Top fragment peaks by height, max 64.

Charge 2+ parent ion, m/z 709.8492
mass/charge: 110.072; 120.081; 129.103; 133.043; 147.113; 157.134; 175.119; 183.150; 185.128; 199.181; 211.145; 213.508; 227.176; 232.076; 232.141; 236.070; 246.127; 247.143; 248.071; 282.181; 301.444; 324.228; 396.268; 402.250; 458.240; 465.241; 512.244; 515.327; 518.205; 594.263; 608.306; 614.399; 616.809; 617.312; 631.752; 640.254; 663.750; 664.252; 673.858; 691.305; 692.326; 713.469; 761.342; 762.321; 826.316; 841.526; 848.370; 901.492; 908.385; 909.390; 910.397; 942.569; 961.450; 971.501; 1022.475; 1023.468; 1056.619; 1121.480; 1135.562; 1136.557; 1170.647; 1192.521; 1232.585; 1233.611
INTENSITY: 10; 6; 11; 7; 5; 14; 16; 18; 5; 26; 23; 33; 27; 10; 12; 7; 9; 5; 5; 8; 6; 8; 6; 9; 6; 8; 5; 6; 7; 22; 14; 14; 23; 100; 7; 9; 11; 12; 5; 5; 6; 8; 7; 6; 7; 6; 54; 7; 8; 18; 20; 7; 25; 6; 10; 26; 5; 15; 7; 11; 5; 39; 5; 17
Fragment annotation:
| m/z | ion |
|---|---|
| 133.043 | imm. C(cam) |
| 199.181 | a2 |
| 227.176 | b2 |
| 236.070 | y2 |
| 458.240 | b4 |
| 518.205 | y5 |
| 761.342 | y7 |
| 848.370 | y8 |
| 901.492 | b8 |
| 961.450 | y9 |
| 1121.480 | y10 |
| 1192.521 | y11 |
Call: LLAC(cam)ISSRPGQC(cam)G, very strong
Calculated monoisotopic mass: 1417.6806 Da | Precursor mass error: +2.3 ppm | Matched intensity: 26% | Protein match: Small ribosomal subunit protein eS8 (rps8, P62247) | Protein positions: 171-183 | Cleavage: one end was not made by the enzyme | Residues the ladder does not order: S7-R8, P9-Q11, C12-G13

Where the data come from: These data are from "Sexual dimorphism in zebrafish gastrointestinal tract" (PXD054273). In terms of species, the sample is from Danio rerio. The sample: material: gastrointestinal tract. Digestion of the proteins employed trypsin. How were the spectra acquired? On Q Exactive HF, using HCD.